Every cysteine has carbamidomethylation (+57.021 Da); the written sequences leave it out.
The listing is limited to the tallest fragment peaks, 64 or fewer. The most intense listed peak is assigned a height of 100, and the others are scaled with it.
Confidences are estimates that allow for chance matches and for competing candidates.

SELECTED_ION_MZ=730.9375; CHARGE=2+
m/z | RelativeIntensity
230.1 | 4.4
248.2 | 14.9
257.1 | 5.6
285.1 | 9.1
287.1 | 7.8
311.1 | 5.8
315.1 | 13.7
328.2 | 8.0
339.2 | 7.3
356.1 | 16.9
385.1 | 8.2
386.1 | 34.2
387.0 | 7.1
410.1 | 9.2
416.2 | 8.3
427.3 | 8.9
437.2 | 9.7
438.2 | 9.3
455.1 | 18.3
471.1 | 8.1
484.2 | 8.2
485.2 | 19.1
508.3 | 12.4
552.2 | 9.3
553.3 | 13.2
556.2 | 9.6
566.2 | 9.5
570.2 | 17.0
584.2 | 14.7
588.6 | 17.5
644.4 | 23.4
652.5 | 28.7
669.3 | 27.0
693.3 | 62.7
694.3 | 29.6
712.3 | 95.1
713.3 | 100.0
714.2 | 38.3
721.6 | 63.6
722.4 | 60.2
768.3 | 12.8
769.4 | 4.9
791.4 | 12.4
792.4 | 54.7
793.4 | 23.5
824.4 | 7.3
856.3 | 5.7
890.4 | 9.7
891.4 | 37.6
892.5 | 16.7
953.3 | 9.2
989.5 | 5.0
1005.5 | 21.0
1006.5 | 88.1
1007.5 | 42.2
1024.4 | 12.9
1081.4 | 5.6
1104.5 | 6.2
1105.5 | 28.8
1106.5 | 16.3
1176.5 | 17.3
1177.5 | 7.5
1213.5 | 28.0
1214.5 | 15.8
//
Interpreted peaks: y10 at 1006.5 | parent-H2O²⁺ at 721.6 | y7 at 693.3 | y8 at 792.4 | y10+i at 1007.5 | y9 at 891.4 | y7+i at 694.3 | y11 at 1105.5 | b13 at 1213.5 | b7 at 669.3 | y8+i at 793.4 | b5 at 455.1 | y12 at 1176.5 | b6 at 570.2 | b4 at 356.1 | y9+i at 892.5 | y11+i at 1106.5 | b13+i at 1214.5 | y2 at 248.2 | y11²⁺ at 553.3 | b11 at 1024.4 | b8 at 768.3 | y5 at 508.3 | y4 at 437.2 | b6-H2O at 552.2 | b10 at 953.3 | b3 at 285.1 | y12+i at 1177.5 | b4-NH3 at 339.2 | b12 at 1081.4 | a3 at 257.1 | y10-NH3 at 989.5 | b8+i at 769.4 | y2-H2O at 230.1
Top candidate: VGQAVDVVGQAGK[Label:2H(4)]PK[Label:2H(4)] [firm, 99%]
Chemical formula: C63H101[2H]8N19O20
Precursor mass error: +0.4 ppm
Share of listed intensity explained: 55%
Cleavages seen: 10 of 14
Organism: Homo sapiens
Neutral mass: 1459.860 Da
Order taken from the database: V1-Q3, G9-Q10, P14-K15

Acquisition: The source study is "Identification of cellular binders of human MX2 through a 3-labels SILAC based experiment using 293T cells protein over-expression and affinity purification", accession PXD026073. Derived from Homo sapiens. Recorded for this sample: strain: 293T; material: cell lysate; extract: streptavidin affinity purification. Proteins were cut into peptides with trypsin. Tandem mass spectra were obtained on LTQ Orbitrap Velos. MS2 resolution: low (0.5 m/z tolerance).